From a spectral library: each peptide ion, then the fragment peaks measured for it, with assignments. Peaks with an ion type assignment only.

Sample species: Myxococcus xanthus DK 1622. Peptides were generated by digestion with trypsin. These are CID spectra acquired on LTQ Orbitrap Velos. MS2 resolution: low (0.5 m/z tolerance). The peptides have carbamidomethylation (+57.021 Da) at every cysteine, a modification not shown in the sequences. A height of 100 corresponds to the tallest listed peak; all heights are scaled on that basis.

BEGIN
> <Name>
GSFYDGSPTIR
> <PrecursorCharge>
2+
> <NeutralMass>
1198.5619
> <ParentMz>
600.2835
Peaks
274.2=30 b3-H2O,292.2=17 b3,427.3=30 a4,437.4=13 b4-H2O,455.2=33 b4,
519.3=18 y9-H2O(2+),528.3=46 y9(2+),570.3=40 b5,573.5=18 y5,630.5=87 y6,
696.2=17 b7-H2O,714.4=35 b7,715.5=14 b7 isotope,727.5=14 y7-H2O,745.5=100 y7,
746.6=26 y7 isotope,908.6=56 y8,909.5=28 y8 isotope
END
Confidence: fairly confident

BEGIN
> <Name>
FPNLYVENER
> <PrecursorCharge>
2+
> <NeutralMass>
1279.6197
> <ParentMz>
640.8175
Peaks
217.2=6 a2,245.3=8 b2,359.2=9 b3,418.2=16 y3,419.4=5 y3 isotope,
444.4=23 a4,455.2=5 b4-NH3,472.4=20 b4,473.4=6 b4 isotope,547.3=35 y4,
548.3=6 y4 isotope,567.5=58 y9(2+),617.5=4 b5-H2O,618.3=11 b5-NH3,646.4=12 y5,
734.5=6 b6,809.4=100 y6,810.4=31 y6 isotope,863.5=4 b7,922.6=24 y7,
923.5=8 y7 isotope,1036.6=46 y8,1133.7=6 y9
END
Confidence: confident

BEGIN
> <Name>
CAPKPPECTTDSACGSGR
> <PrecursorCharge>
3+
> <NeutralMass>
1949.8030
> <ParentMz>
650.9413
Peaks
204.2=13 a2,232.2=22 y2,376.2=13 y4,455.9=4 y9(2+),506.4=4 y10(2+),
536.2=33 y5,554.2=5 b5,572.0=13 b10(2+),586.4=9 y11(2+),607.3=19 y6,
629.3=5 b11(2+),633.3=5 b6-H2O,672.9=4 b12(2+),694.3=24 y7,695.5=6 y7 isotope,
708.6=12 b13(2+),748.3=18 y14(2+),762.4=5 b7-H2O,780.4=10 b7,788.4=5 b14(2+),
792.4=3 y8-NH3,809.3=29 y8,810.3=4 y8 isotope,851.6=11 y16-H2O(2+) or b16-H2O(2+),860.4=100 y16(2+) or b16(2+),
910.4=11 y9,911.6=6 y9 isotope,1494.7=4 y14
END
Confidence: confident

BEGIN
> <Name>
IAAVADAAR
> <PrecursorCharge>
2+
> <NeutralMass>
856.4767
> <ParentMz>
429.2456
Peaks
157.1=11 a2 or y1-H2O,175.2=3 y1,185.1=36 b2,246.2=3 y2,256.2=25 b3,
317.3=10 y3,327.3=24 a4,355.2=40 b4,356.3=6 b4 isotope,398.3=9 a5,
420.1=38 prec-H2O(2+),503.3=100 y5,504.3=21 y5 isotope,541.5=3 b6,602.4=34 y6,
603.4=9 y6 isotope,612.3=4 b7,673.4=100 y7,674.4=32 y7 isotope,683.5=3 b8,
744.5=14 y8,745.6=4 y8 isotope
END
Confidence: confident